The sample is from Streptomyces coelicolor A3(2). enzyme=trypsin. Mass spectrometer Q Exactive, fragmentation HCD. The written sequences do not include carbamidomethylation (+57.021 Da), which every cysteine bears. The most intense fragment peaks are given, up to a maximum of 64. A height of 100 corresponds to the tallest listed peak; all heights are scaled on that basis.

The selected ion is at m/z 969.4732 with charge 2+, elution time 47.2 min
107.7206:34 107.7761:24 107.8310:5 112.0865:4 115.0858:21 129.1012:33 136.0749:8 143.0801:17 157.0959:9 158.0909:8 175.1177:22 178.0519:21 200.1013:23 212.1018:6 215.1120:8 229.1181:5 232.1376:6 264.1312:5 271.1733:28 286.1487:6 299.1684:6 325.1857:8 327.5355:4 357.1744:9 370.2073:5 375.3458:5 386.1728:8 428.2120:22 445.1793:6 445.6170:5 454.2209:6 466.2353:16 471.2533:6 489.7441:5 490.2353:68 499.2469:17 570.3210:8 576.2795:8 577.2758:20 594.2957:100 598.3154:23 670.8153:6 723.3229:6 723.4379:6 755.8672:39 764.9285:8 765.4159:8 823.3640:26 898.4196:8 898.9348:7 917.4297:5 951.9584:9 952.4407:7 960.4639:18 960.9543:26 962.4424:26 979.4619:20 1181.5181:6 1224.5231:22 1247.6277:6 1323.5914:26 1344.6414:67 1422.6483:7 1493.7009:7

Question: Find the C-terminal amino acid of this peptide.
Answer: That is arginine (R).

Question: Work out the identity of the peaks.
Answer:
- imm. R-NH3, 112.09
- a2, 115.09
- internal GV-CO, 129.10
- imm. Y, 136.07
- b2, 143.08
- internal GV, 157.10
- y1-NH3, 158.09
- y1, 175.12
- b3, 200.10
- y2-NH3, 215.11
- internal VE, 229.12
- y2, 232.14
- a4, 271.17
- y3-NH3, 286.15
- b4, 299.17
- internal AGVE, 357.17
- internal DRGG, 386.17
- b5, 428.21
- y4, 466.24
- a6, 471.25
- y9²⁺, 490.24
- b6, 499.25
- a7, 570.32
- y5, 594.30
- b7, 598.32
- y12²⁺, 670.82
- y14²⁺, 755.87
- y8, 823.36
- parent-H2O²⁺, 960.46
- parent-NH3²⁺, 960.95
- y9-NH3, 962.44
- y9, 979.46
- y11-NH3, 1224.52
- y12-NH3, 1323.59
- b14, 1344.64
- y14-NH3, 1493.70

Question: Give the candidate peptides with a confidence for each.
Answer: AAGVEAVVFDRGGN[Deamidated]QYAGR (0.99)

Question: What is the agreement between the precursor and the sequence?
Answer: Calc. m/z 969.4768, error -3.8 ppm.

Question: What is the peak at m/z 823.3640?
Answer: It is y8 at m/z 823.3640: the last 8 residues (GGNQYAGR), charge 1+.